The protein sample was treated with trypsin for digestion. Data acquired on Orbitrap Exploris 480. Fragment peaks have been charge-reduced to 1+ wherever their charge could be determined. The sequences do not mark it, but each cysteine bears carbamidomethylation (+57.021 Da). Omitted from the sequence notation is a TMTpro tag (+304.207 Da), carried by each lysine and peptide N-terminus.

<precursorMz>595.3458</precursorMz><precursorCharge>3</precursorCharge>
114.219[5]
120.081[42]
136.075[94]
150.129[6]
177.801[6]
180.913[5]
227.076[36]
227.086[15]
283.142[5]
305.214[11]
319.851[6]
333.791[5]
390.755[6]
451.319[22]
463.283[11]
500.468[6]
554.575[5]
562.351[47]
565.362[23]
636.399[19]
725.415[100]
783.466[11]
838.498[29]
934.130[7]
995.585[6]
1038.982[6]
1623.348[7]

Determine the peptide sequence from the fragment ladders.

Neutral mass 1783.016 Da (precursor m/z 595.3458, 3+).

y series, read from the C-terminus, starting from water plus a proton (19.018):
y1 451.319: +432.301 = K(+304.21)
y2 565.362: +114.043 = N
y3 636.399: +71.037 = A
y4 783.466: +147.067 = F
The gap from the last y ion to the whole peptide (MH+) is 1000.56, which corresponds to residues left unassigned

b series read N-terminus first; origin at a proton (1.007):
b2 463.283: +462.276 = maybe A + S, or G + T, after taking off the terminal +304.21; order not shown
b3 562.351: +99.068 = V
b4 725.415: +163.064 = Y
b5 838.498: +113.083 = L/I

Joining the ladders at b 838.498 and y 783.466: 163.07 = Y

So far the sequence reads [gap 462.276]VYLYFANK, with masses in place of the unread parts. Read L as L or I.

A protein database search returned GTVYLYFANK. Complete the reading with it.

- [TMTpro]-GT: calculated 462.276, observed 462.276
Peptide mass: 1783.017 Da (calculated).

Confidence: 0.99
Identified fragments: 451.319: y1; 565.362: y2; 636.399: y3; 783.466: y4; 463.283: b2; 562.351: b3; 725.415: b4; 838.498: b5; 120.081: imm F; 136.075: imm Y; 305.214: tag ion